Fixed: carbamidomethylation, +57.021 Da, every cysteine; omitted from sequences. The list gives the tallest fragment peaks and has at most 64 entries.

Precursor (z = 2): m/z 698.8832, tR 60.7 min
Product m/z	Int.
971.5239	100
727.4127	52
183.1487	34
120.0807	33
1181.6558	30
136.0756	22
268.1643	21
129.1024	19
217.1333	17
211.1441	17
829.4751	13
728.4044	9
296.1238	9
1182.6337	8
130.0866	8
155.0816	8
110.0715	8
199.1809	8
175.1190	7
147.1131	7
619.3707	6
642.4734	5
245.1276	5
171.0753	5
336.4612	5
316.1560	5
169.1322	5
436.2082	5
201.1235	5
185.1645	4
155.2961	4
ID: QSPLPFPGIEGVR
Estimated probability: 90%
Modified residues: none
Formula: C64H101N17O18
Mass error: +0.6 ppm
Share of listed intensity explained: 69%
Cleavages seen: 4 of 12
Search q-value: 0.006
Protein: Collagen alpha-1(I) chain (LOC552446, A0A7M7R8S8)
Location: 251-263
Observed mass: 1395.752 Da
Explained peaks: {"y1": 175.1190, "y7": 727.4127, "y9": 971.5239, "y11": 1181.6558, "b3-NH3": 296.1238, "int(PG)": 155.0816, "int(PL-CO)": 183.1487, "int(PL)": 211.1441, "int(PF-CO)": 217.1333, "int(PF)": 245.1276, "int(PGI)": 268.1643, "imm F": 120.0807}

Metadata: The origin of the sample is Apis mellifera. Proteins were cut into peptides with trypsin. These spectra were measured on Q Exactive.